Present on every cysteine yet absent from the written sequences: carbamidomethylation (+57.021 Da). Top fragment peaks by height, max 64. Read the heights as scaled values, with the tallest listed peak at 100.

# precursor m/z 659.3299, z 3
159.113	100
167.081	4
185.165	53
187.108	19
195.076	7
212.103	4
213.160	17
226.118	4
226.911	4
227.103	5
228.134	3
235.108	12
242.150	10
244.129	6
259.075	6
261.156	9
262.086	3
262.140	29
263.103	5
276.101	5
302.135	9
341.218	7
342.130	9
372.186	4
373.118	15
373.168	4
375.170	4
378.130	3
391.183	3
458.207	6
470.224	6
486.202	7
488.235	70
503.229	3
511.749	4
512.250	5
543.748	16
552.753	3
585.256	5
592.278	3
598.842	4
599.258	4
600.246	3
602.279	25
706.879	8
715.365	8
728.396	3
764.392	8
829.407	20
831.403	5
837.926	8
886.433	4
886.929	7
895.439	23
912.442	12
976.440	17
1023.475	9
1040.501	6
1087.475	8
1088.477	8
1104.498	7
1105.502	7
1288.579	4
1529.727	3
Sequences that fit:
- SVDFDSESPRKPEIQNK (90%)
Monoisotopic mass: 1974.9647 Da
Precursor error: +1.6 ppm
Intensity explained: 33%
Observed mass: 1974.968 Da
Peptide ends: one end was not made by the enzyme
Peak assignments: 159.113 is a2, 187.108 is b2, 244.129 is y2-NH3, 261.156 is y2, 302.135 is b3, 372.186 is y3-NH3, 378.130 is int DFD, 598.842 is y10^2, 706.879 is y12^2, 728.396 is y6, 764.392 is y13^2, 829.407 is y14-NH3^2, 837.926 is y14^2, 886.433 is y15-H2O^2, 886.929 is y15-NH3^2, 895.439 is y15^2

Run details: The digestion used trypsin. Run on Orbitrap Exploris 480, fragmented with HCD.